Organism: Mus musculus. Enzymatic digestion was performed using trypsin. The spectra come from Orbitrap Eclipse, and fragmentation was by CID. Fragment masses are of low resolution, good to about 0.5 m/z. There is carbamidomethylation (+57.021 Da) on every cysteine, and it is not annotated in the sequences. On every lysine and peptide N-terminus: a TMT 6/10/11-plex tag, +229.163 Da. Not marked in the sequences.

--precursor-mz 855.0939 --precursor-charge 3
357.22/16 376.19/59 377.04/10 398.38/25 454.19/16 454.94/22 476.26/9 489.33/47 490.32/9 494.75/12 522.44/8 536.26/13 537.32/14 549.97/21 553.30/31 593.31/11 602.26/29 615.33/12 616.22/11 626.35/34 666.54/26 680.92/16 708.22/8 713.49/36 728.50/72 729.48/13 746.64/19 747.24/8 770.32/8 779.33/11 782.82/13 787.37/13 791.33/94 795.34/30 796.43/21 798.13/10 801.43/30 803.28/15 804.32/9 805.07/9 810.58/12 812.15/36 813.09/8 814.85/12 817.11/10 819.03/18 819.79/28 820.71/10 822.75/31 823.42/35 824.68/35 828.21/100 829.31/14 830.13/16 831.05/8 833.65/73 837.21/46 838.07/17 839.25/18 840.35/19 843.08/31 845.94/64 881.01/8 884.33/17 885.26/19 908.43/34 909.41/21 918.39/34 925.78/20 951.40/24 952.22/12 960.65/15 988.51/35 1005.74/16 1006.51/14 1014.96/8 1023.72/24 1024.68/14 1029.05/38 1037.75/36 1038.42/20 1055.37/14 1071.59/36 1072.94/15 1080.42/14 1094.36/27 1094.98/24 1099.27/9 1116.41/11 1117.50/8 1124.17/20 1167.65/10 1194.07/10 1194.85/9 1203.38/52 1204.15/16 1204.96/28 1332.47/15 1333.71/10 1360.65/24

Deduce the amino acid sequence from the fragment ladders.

The neutral mass of the precursor (m/z 855.0939, 3+) is 2562.260 Da.

The y ladder begins at 19.018 (water plus a proton) and is read from the C-terminus:
y1 376.19: +357.17 = K(+229.16)
y2 489.33: +113.14 = L/I
y3 626.35: +137.02 = H
y4 713.49: +87.14 = S
y6 988.51: +275.02 = tentatively C(+57.02) + D, or F + Q, or M(+15.99) + Q, order unknown
y7 1116.41: +127.90 = Q
y8 1203.38: +86.97 = S
y9 1332.47: +129.09 = E
What remains between the final y ion and the whole peptide (MH+)? 1230.80 = a gap, left open

b series | from N-terminus | start H+ (1.007):
b2 454.19: +453.18 = tentatively H + S, after taking off the terminal +229.16, order unknown
b3 553.30: +99.11 = V
b5 795.34: +242.04 = tentatively E + L/I, or N + Q, order unknown
b6 908.43: +113.09 = L/I
b7 1071.59: +163.16 = Y
b9 1360.65: +289.06 = tentatively C(+57.02) + E, order unknown

From b 1071.59, y 1332.47 and the neutral mass: 160.21 = C(+57.02)

What the steps support is [453.18 Da]V[242.04 Da]LYCESQ[275.02 Da]SHLK; they leave the rest open. Each L may be isoleucine.

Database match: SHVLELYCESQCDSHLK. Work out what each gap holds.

The gap of 453.18 is [TMT6plex]-SH, calculated 453.254.
The gap of 242.04 is LE, calculated 242.127.
The gap of 275.02 is C[Carbamidomethyl]D, calculated 275.058.
Calculated mass 2562.261 Da; observed 2562.260 Da.

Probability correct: 0.99
Labelled peaks: 376.19 [y1], 489.33 [y2], 626.35 [y3], 713.49 [y4], 988.51 [y6], 1116.41 [y7], 1203.38 [y8], 602.26 [y8^2], 1332.47 [y9], 747.24 [y10^2], 1055.37 [y15^2], 1124.17 [y16^2], 454.19 [b2], 553.30 [b3], 795.34 [b5], 398.38 [b5^2], 908.43 [b6], 454.94 [b6^2], 1071.59 [b7], 1360.65 [b9], 680.92 [b9^2], 925.78 [b13^2], 1037.75 [b15^2], 1094.36 [b16^2], 1029.05 [b15-H2O^2], 666.54 [b4 or y9^2], 828.21 [y11^2 or y5], 377.04 [y1 M+1], 490.32 [y2 M+1], 909.41 [b6 M+1], 1117.50 [y7 M+1]